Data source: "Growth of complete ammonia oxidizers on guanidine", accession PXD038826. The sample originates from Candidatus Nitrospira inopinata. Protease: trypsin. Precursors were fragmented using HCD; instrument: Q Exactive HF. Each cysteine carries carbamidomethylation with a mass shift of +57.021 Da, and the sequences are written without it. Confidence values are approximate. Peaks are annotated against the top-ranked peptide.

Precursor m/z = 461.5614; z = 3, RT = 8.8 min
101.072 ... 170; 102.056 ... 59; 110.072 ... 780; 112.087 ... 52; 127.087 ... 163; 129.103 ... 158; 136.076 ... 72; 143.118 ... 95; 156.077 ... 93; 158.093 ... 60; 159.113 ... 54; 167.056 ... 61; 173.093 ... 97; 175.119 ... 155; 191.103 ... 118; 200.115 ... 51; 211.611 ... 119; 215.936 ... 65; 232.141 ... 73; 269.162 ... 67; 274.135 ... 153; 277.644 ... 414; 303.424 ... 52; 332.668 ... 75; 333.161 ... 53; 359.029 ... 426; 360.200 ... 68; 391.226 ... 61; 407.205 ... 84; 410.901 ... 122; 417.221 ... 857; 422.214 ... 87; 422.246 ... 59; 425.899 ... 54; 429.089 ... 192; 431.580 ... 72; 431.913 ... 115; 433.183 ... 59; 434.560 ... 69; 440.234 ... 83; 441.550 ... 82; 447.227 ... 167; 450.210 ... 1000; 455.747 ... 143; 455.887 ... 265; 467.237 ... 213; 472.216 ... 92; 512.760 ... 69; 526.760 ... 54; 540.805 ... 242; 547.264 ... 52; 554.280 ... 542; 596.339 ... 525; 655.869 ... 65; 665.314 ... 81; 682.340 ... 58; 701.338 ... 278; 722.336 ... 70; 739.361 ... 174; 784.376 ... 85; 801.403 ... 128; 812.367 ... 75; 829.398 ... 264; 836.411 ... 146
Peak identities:
175.119	y1
232.141	y2
360.200	y3
417.221	y4
554.280	y5
277.644	y5^2
682.340	y6
739.361	y7
836.411	y8
467.237	y9^2
200.115	b1
450.210	b3
547.264	b4
274.135	b4^2
701.338	b6
829.398	b7
158.093	y1-NH3
665.314	y6-NH3
333.161	y6-NH3^2
722.336	y7-NH3
433.183	b3-NH3
812.367	b7-NH3
422.214	a3
801.403	a7
455.887	prec-NH3^3
101.072	immonium Q
110.072	immonium H
112.087	immonium R-NH3
136.076	immonium Y
Match: [+43.0058]-RSYPPGQHGQGR
Confidence: fairly high
PTMs: carbamylation on the N-terminus
Elemental formula: C57H87N23O18
Monoisotopic mass: 1381.6599 Da
Precursor mass error: +1.8 ppm
Intensity explained: 61%
From protein: Small ribosomal subunit protein uS4 (rpsD, A0A0S4KTV4)
Position in protein: 36-47
Protein's organism: Candidatus Nitrospira
Order not shown by the fragments: S2-Y3